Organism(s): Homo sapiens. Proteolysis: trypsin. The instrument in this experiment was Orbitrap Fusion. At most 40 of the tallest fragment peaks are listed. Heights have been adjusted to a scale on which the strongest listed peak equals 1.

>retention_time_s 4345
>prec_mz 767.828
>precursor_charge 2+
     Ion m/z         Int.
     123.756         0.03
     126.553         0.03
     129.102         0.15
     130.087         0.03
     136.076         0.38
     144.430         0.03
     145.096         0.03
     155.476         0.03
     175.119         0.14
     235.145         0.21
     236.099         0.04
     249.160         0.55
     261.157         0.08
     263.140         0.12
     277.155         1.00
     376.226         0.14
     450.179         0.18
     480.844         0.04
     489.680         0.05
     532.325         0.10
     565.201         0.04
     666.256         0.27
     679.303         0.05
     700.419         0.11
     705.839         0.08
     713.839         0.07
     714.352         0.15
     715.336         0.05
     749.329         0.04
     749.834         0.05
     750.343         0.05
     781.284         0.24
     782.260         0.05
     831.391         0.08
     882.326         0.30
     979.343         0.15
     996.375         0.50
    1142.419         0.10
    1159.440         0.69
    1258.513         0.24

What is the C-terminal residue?
Arginine, written R.

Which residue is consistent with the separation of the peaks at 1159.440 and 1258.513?
With a residue mass of 99.068, valine (V) matches the gap of 99.073.

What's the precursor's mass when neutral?
The value is 1533.641 Da, the product of (m/z − 1.00728) and 2.

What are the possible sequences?
1) LYVYNTDTDNC[+58.0055]R (0.99)

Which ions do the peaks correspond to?
y(1): 175.119
y(3): 450.179
y(4): 565.201
y(5): 666.256
y(6): 781.284
y(7): 882.326
y(8): 996.375
y(9): 1159.440
y(10): 1258.513
b(2): 277.155
b(3): 376.226
y(8)-NH3: 979.343
y(8)-H2O 2+: 489.680
y(9)-NH3: 1142.419
a(2): 249.160
YV-CO internal: 235.145
YV internal: 263.140
Imm-Y: 136.076

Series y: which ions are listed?
y1, y3, y4, y5, y6, y7, y8, y9 and y10.

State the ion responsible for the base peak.
m/z 277.155: b(2), the first 2 residues (LY), charge 1+.

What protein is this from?
Golgi reassembly-stacking protein 2 (GORASP2, Q9H8Y8), residues 163 to 174.